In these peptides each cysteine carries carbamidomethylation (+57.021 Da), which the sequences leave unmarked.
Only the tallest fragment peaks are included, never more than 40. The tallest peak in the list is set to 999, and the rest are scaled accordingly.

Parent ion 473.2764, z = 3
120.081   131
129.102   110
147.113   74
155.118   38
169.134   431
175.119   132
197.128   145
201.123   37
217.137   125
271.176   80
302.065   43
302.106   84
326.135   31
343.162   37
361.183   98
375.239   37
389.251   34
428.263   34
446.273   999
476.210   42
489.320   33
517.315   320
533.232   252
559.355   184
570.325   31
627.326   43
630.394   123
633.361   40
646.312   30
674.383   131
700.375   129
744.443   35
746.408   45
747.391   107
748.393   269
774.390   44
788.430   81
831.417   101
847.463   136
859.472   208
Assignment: KFVAALNDLGTIR
Confidence in the match: 99%
Modified residues: none; Theoretical neutral mass: 1416.8089 Da; Error: -1.1 ppm; Share of listed intensity explained: 51%; Taxon: Liquorilactobacillus hordei; Measured neutral mass: 1416.807 Da; Residues the ladder does not order: K1-V3, L9-G10, T11-I12
Fragment assignments: 120.081 imm(F), 175.119 y1, 271.176 y2-NH3, 343.162 internal-LND, 375.239 b3, 389.251 y3, 428.263 b4-H2O, 446.273 b4, 489.320 a5, 517.315 b5, 559.355 y5, 630.394 b6, 674.383 y6, 744.443 b7, 788.430 y7, 859.472 b8

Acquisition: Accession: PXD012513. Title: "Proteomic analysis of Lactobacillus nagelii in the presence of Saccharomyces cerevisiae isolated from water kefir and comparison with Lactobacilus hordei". Experimental condition: organism: Liquorilactobacillus hordei; strain: TMW 1.1822; material: whole culture cells; treatment: none (single culture); time: 10 hour; medium: water kefir medium. Proteins were subjected to digestion with trypsin. The peptide ions were fragmented by HCD; the mass spectrometer was Q Exactive HF.